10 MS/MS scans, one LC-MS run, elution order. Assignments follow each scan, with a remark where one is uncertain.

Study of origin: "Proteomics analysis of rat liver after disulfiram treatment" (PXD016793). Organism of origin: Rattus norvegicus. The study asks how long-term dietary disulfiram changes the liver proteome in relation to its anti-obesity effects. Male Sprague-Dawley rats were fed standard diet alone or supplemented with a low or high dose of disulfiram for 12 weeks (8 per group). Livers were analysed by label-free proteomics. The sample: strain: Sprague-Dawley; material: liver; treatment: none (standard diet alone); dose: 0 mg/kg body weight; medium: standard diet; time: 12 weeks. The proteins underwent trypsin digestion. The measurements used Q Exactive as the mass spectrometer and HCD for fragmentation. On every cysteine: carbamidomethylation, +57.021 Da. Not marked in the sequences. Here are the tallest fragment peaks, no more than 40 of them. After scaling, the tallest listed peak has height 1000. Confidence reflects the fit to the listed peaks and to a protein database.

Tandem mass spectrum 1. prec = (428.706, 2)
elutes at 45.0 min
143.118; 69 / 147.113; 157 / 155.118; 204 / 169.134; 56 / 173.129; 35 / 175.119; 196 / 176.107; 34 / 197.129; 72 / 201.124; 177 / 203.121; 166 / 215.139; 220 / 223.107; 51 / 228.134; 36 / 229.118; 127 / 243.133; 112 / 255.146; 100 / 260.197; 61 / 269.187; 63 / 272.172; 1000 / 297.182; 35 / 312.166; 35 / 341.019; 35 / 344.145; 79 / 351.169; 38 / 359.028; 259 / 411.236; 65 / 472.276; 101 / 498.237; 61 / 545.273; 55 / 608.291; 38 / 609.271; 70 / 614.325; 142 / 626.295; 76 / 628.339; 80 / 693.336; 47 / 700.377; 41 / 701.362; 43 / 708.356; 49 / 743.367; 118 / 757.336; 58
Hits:
  VMQFM(ox)GK, probable
Backbone bonds with an ion: 5 of 6
What each peak is: 147.113 [y1+]; 351.169 [y3+]; 498.237 [y4+]; 626.295 [y5+]; 757.336 [y6+]; 609.271 [y5-NH3+]; 693.336 [y6-CH4SO+]; 203.121 [a2+]

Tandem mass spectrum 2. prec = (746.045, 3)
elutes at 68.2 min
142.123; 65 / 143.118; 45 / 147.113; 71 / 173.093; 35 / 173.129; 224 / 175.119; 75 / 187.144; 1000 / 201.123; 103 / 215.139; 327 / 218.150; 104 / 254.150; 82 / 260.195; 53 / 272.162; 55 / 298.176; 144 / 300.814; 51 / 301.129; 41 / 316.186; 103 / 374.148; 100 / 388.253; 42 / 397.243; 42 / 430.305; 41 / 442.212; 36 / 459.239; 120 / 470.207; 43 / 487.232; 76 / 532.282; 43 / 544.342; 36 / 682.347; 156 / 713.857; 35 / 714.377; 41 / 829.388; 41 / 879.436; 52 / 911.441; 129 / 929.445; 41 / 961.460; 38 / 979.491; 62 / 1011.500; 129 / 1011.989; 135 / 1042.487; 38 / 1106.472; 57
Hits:
  TITVSQDEGVRPSTTM(ox)EGLAK, probable
Backbone bonds with an ion: 6 of 20
What each peak is: 147.113 [y1+]; 218.150 [y2+]; 388.253 [y4+]; 911.441 [y17++]; 1011.500 [y19++]; 215.139 [b2+]; 316.186 [b3+]; 201.123 [y2-NH3+]; 879.436 [y17-CH4SO++]; 979.491 [y19-CH4SO++]; 298.176 [b3-H2O+]; 397.243 [b4-H2O+]; 187.144 [a2+]

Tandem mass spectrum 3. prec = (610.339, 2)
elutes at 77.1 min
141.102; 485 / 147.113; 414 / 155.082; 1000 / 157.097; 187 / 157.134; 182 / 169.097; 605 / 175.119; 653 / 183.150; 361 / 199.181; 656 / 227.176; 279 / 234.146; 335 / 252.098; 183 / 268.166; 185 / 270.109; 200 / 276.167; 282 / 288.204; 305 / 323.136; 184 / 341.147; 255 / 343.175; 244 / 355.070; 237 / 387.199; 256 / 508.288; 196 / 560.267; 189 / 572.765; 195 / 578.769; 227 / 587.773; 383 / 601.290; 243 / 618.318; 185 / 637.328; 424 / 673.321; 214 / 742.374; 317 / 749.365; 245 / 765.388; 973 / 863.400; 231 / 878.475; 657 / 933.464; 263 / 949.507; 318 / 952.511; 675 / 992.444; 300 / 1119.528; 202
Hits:
  GPLPIIEDTHK, probable
Backbone bonds with an ion: 4 of 10
What each peak is: 147.113 [y1+]; 742.374 [y6+]; 952.511 [y8+]; 155.082 [b2+]; 268.166 [b3+]

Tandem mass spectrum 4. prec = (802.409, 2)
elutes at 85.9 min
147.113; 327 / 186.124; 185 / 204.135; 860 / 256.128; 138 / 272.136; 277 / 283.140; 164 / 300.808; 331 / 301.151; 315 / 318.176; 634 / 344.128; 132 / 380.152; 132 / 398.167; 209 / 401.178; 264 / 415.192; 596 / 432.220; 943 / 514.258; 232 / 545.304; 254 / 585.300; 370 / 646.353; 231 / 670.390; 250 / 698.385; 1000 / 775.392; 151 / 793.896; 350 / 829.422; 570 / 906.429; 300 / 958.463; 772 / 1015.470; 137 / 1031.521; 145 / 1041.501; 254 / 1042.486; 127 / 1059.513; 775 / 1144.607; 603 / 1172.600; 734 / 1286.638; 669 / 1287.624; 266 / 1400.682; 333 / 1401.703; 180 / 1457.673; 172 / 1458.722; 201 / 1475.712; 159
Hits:
  RDEIAIMETINNGK, confident
Backbone bonds with an ion: 12 of 13
What each peak is: 147.113 [y1+]; 204.135 [y2+]; 318.176 [y3+]; 432.220 [y4+]; 545.304 [y5+]; 646.353 [y6+]; 775.392 [y7+]; 906.429 [y8+]; 272.136 [b2+]; 401.178 [b3+]; 514.258 [b4+]; 585.300 [b5+]; 698.385 [b6+]; 829.422 [b7+]; 958.463 [b8+]; 1059.513 [b9+]; 1172.600 [b10+]; 1286.638 [b11+]; 1400.682 [b12+]; 186.124 [y2-H2O+]; 301.151 [y3-NH3+]; 415.192 [y4-NH3+]; 1041.501 [b9-H2O+]; 1042.486 [b9-NH3+]; 670.390 [a6+]; 1031.521 [a9+]; 1144.607 [a10+]; 793.896 [precursor-NH3++]

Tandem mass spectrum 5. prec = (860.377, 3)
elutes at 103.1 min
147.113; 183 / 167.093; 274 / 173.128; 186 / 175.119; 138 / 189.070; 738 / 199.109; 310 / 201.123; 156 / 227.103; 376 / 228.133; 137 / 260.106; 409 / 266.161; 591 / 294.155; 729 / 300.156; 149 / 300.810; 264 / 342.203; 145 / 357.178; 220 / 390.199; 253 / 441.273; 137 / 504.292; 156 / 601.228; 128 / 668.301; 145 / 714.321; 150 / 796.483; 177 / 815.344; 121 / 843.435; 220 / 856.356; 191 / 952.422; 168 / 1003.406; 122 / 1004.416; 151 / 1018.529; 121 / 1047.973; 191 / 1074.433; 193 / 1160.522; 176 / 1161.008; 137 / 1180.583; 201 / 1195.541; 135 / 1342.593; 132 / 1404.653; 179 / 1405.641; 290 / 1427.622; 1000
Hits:
  MGAPESGMAEYLFDKHTLGHGDES, probable
Backbone bonds with an ion: 7 of 23
What each peak is: 601.228 [y6+]; 815.344 [y8+]; 952.422 [y9+]; 1195.541 [y11+]; 1342.593 [y12+]; 1160.522 [y21++]; 189.070 [b2+]; 260.106 [b3+]

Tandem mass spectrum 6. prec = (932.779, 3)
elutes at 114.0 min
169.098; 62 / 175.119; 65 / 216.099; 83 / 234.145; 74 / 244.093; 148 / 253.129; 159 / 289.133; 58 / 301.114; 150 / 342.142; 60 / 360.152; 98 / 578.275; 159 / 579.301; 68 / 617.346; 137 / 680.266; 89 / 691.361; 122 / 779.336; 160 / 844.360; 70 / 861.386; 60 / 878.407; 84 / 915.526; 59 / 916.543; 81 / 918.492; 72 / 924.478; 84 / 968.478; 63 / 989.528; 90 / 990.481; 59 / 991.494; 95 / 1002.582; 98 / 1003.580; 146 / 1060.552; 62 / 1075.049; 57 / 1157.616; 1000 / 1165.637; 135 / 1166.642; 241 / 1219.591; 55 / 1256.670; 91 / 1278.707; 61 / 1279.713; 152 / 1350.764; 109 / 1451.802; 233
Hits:
  GSNTCELVFEDCKVPAANILSQESK, probable
Backbone bonds with an ion: 10 of 24
What each peak is: 234.145 [y2+]; 578.275 [y5+]; 691.361 [y6+]; 918.492 [y8+]; 989.528 [y9+]; 1060.552 [y10+]; 1157.616 [y11+]; 1256.670 [y12+]; 968.478 [y17++]; 360.152 [b4+]; 861.386 [b8+]; 342.142 [b4-H2O+]; 844.360 [b8-NH3+]; 169.098 [int(PA)]; 216.099 [int(NT)]; 289.133 [int(CK)]
Likely interfering peptide: NEGITALYSGLKPTMIR/2 at m/z 932.50, with 175.119 [y1+]; 244.093 [b2+]; 301.114 [b3+]; 617.346 [y5+]; 1002.582 [y9+]; 1165.637 [y10+]

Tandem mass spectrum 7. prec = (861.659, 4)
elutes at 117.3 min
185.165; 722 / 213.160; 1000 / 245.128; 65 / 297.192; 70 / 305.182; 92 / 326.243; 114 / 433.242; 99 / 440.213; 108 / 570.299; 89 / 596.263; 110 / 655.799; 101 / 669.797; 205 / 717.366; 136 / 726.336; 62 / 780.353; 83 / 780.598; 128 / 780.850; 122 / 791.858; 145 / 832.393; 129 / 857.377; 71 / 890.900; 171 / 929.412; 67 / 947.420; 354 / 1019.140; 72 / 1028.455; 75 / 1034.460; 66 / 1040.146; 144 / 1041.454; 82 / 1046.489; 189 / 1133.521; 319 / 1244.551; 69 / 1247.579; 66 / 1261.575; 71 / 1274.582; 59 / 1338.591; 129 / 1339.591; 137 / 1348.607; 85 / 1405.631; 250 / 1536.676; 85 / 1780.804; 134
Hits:
  LVLPGGIDTHTHM(ox)QFPFMGSQSVDDFHQGTK, confident
Backbone bonds with an ion: 16 of 30
What each peak is: 305.182 [y3+]; 433.242 [y4+]; 570.299 [y5+]; 717.366 [y6+]; 832.393 [y7+]; 947.420 [y8+]; 1046.489 [y9+]; 1133.521 [y10+]; 1261.575 [y11+]; 1348.607 [y12+]; 1405.631 [y13+]; 1536.676 [y14+]; 1780.804 [y16+]; 890.900 [y16++]; 1028.455 [y18++]; 780.353 [y28++++]; 213.160 [b2+]; 326.243 [b3+]; 929.412 [y8-H2O+]; 1244.551 [y11-NH3+]; 185.165 [a2+]; 245.128 [int(FP)]; 440.213 [int(PGGID)]; 780.598 [y28++++ M+1]; 780.850 [y28++++ M+2]

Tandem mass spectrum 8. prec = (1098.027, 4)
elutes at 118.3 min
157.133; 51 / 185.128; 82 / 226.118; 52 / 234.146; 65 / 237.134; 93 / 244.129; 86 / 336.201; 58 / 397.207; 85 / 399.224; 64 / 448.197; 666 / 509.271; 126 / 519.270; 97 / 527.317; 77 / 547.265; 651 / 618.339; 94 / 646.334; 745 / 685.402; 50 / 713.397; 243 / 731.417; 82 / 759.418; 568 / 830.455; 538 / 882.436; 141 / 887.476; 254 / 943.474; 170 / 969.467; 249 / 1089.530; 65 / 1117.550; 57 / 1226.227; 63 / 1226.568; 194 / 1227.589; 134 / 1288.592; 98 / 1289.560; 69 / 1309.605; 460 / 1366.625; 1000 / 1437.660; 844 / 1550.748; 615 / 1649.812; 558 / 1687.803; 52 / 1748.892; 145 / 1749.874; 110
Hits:
  ALVDKWPDFNTVVVRPQEQDMADDLDHHTNTYQIYSK, possible
What each peak is: 234.146 [y2+]; 397.207 [y3+]; 1117.550 [y9+]; 1226.227 [y31+++]; 185.128 [b2+]; 399.224 [b4+]; 527.317 [b5+]; 713.397 [b6+]; 157.133 [a2+]; 685.402 [a6+]; 1226.568 [y31+++ M+1]
Likely interfering peptide: YFHVVIAGPQDSPFEGGTFK/2 at m/z 1098.55, with 448.197 [b3+]; 509.271 [y5+]; 547.265 [b4+]; 646.334 [b5+]; 759.418 [b6+]; 830.455 [b7+]; 882.436 [y8+]; 887.476 [b8+]; 969.467 [y9+]; 1309.605 [y12+]; 1366.625 [y13+]; 1437.660 [y14+]; 1550.748 [y15+]; 1649.812 [y16+]; 1687.803 [b15+]; 1748.892 [y17+]

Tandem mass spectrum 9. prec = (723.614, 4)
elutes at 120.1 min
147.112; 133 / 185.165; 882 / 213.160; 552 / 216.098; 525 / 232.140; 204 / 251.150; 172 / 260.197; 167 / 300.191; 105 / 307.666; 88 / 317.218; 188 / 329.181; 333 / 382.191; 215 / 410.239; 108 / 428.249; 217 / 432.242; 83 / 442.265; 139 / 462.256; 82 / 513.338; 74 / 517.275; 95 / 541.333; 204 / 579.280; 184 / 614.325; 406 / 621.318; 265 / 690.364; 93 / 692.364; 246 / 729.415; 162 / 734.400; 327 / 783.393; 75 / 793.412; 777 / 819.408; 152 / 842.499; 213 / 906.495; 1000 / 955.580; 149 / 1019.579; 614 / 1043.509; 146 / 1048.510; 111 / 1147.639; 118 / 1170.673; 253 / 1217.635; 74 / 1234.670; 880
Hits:
  KSIPDTYAEHLIASGLM(ox)TQEEVSDIK, possible
What each peak is: 147.112 [y1+]; 260.197 [y2+]; 462.256 [y4+]; 690.364 [y6+]; 819.408 [y7+]; 1048.510 [y9+]; 783.393 [b15-H2O++]

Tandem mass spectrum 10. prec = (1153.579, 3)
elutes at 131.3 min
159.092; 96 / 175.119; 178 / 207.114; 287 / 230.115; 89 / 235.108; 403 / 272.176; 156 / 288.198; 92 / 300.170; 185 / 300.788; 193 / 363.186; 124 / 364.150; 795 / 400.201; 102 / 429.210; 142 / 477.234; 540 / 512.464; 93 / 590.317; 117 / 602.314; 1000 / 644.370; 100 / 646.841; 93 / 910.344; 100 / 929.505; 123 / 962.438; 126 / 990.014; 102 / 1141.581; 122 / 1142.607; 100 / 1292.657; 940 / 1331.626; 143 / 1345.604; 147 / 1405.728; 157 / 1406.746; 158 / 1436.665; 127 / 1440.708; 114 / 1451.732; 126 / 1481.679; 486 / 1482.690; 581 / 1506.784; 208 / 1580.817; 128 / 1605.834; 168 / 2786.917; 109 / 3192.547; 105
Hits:
  AYEIICQTM(ox)QENSGLVVTLPHEVADEQVLR, probable
Backbone bonds with an ion: 12 of 29
What each peak is: 175.119 [y1+]; 288.198 [y2+]; 644.370 [y5+]; 929.505 [y8+]; 1292.657 [y11+]; 646.841 [y11++]; 1405.728 [y12+]; 1506.784 [y13+]; 1605.834 [y14+]; 235.108 [b2+]; 364.150 [b3+]; 477.234 [b4+]; 590.317 [b5+]; 962.438 [b8-NH3+]; 207.114 [a2+]; 230.115 [int(QT)]